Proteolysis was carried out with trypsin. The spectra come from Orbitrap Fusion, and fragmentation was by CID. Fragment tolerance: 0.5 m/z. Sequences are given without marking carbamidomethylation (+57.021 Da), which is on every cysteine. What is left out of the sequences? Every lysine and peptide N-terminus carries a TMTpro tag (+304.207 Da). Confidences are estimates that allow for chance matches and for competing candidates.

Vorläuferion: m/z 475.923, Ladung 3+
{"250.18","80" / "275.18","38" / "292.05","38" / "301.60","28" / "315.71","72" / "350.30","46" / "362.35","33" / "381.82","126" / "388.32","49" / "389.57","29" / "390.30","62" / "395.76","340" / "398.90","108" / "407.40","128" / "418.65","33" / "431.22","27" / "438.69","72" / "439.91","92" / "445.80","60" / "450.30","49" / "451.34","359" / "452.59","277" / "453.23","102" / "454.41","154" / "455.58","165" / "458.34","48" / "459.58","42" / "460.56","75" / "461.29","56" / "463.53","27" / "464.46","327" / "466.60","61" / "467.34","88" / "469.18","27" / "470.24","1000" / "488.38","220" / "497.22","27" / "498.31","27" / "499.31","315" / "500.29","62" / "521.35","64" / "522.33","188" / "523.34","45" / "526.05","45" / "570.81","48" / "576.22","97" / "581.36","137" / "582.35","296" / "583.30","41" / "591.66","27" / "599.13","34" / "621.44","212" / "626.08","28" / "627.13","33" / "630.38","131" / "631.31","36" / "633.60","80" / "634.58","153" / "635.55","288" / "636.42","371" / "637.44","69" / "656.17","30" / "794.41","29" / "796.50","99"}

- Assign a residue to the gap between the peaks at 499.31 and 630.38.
  The observed gap, 131.07, agrees with the residue mass of methionine (M), 131.04.

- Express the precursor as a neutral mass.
  Subtract 1.00728 from the m/z and multiply the result by 3: 1424.747 Da.

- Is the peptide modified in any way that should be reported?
  No, none to report.

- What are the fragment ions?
  250.18 b2^2
362.35 b1
395.76 b4^2
398.90 y4^2
451.34 y1
452.59 b5^2
464.46 y5^2
470.24 parent-H2O^3
488.38 b6^2
499.31 b2
500.29 b2 isotope
522.33 y2
523.34 y2 isotope
630.38 b3
631.31 b3 isotope
636.42 y3
637.44 y3 isotope
796.50 y4

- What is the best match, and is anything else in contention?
  GHMCNAK (very strong)

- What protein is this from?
  Gamma-tubulin complex component 3 (TUBGCP3, Q96CW5), residues 683 to 689.